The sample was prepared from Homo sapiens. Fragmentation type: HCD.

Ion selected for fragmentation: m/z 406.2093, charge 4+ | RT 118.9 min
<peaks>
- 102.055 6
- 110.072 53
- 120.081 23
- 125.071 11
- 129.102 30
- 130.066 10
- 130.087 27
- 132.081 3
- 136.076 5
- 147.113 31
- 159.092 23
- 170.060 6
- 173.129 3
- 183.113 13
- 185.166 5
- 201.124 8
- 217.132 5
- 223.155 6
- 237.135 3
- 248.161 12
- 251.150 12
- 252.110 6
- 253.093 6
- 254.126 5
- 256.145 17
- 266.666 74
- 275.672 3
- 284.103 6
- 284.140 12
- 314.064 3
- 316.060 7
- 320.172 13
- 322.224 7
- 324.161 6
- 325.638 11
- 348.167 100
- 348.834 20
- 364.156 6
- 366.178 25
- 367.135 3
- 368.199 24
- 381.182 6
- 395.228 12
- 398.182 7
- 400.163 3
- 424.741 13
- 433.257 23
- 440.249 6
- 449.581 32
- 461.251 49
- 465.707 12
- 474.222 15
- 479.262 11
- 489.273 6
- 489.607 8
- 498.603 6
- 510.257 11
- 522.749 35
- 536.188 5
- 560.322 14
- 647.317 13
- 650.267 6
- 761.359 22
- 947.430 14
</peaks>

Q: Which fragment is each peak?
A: 102.055 is a1, 110.072 is imm H, 120.081 is imm F, 129.102 is y1-H2O, 130.087 is y1-NH3, 147.113 is y1, 159.092 is imm W, 201.124 is a2, 223.155 is internal-HL-CO, 237.135 is internal-VH, 248.161 is y2, 251.150 is internal-HL, 252.110 is internal-NH, 253.093 is internal-HD, 256.145 is internal-PW-CO, 284.140 is internal-PW, 324.161 is y5²⁺, 348.167 is b3-H2O, 348.834 is y8³⁺, 366.178 is b3, 367.135 is internal-NHD, 381.182 is y6²⁺, 395.228 is y3, 398.182 is internal-PWN, 400.163 is internal-HDF, 461.251 is b4-H2O, 465.707 is y7-NH3²⁺, 474.222 is y7²⁺, 479.262 is b4, 510.257 is y4, 522.749 is y8²⁺, 560.322 is b5-H2O, 647.317 is y5, 650.267 is internal-PWNHD, 761.359 is y6, 947.430 is y7

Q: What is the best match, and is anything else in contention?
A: EVHLVPWNHDFTK
Assignment confidence: 99%
Alternative assignments: none found

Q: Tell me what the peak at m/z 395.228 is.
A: Assignment for m/z 395.228: y3, i.e. the last 3 residues (FTK), charge 1+.

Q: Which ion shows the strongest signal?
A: mz=348.167; ion=b3-H2O; description=the first 3 residues (EVH), charge 1+ after loss of water

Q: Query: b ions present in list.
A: b3 and b4.

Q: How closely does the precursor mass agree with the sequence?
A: Against the calculated m/z of 406.2085, the error is +2.0 ppm.